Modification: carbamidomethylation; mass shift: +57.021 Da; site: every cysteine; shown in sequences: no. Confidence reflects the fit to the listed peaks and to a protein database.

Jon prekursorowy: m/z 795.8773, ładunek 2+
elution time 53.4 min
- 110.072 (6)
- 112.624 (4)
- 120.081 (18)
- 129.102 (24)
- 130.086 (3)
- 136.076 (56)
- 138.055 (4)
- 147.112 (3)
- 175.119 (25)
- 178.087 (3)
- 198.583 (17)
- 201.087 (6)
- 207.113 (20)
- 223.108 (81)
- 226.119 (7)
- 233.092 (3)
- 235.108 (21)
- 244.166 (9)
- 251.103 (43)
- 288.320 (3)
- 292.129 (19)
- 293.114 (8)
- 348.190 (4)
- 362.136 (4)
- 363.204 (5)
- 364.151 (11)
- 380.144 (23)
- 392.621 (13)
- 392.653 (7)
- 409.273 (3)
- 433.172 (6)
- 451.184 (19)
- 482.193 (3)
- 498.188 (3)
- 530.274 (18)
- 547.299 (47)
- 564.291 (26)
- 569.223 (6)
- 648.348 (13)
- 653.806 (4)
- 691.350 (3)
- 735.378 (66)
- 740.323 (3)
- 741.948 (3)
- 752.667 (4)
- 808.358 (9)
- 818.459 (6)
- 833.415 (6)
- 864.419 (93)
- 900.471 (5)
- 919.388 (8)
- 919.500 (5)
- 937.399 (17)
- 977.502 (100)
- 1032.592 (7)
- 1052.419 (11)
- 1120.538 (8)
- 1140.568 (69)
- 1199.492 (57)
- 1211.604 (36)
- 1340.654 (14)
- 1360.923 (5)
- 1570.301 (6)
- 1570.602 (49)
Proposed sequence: SYEAYLESTPQFR (0.99)
Modifications: none; Molecular formula: C72H103N17O24; Calculated mass: 1589.7362 Da; Precursor error: +2.4 ppm; Explained intensity: 65%; Precursor neutral mass: 1589.740 Da
Peak labels:
- 110.072 (6) ?
- 112.624 (4) ?
- 120.081 (18) imm(F)
- 129.102 (24) ?
- 130.086 (3) ?
- 136.076 (56) imm(Y)
- 138.055 (4) ?
- 147.112 (3) ?
- 175.119 (25) y1
- 178.087 (3) ?
- 198.583 (17) ?
- 201.087 (6) internal EA
- 207.113 (20) ?
- 223.108 (81) a2
- 226.119 (7) internal PQ
- 233.092 (3) b2-H2O
- 235.108 (21) ?
- 244.166 (9) ?
- 251.103 (43) b2
- 288.320 (3) ?
- 292.129 (19) ?
- 293.114 (8) internal YE
- 348.190 (4) internal AYL
- 362.136 (4) b3-H2O
- 363.204 (5) ?
- 364.151 (11) internal YEA
- 380.144 (23) b3
- 392.621 (13) ?
- 392.653 (7) ?
- 409.273 (3) ?
- 433.172 (6) b4-H2O
- 451.184 (19) b4
- 482.193 (3) ?
- 498.188 (3) ?
- 530.274 (18) y4-NH3
- 547.299 (47) y4
- 564.291 (26) ?
- 569.223 (6) ?
- 648.348 (13) y5
- 653.806 (4) ?
- 691.350 (3) ?
- 735.378 (66) y6
- 740.323 (3) ?
- 741.948 (3) ?
- 752.667 (4) ?
- 808.358 (9) ?
- 818.459 (6) ?
- 833.415 (6) ?
- 864.419 (93) y7
- 900.471 (5) ?
- 919.388 (8) ?
- 919.500 (5) ?
- 937.399 (17) ?
- 977.502 (100) y8
- 1032.592 (7) ?
- 1052.419 (11) ?
- 1120.538 (8) ?
- 1140.568 (69) y9
- 1199.492 (57) ?
- 1211.604 (36) y10
- 1340.654 (14) y11
- 1360.923 (5) ?
- 1570.301 (6) ?
- 1570.602 (49) ?
Apparently also in the isolation window: AYGVFDEEDGNAFR, charge 2, m/z 795.35; its peaks: b2 235.108, b3 292.129, y5 564.291, y7 808.358, y8 937.399, y10 1199.492

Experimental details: Sample from Schistosoma mansoni. The sample: material: esophageal fragment; time: adult, 45 days after mouse infection. enzyme=trypsin.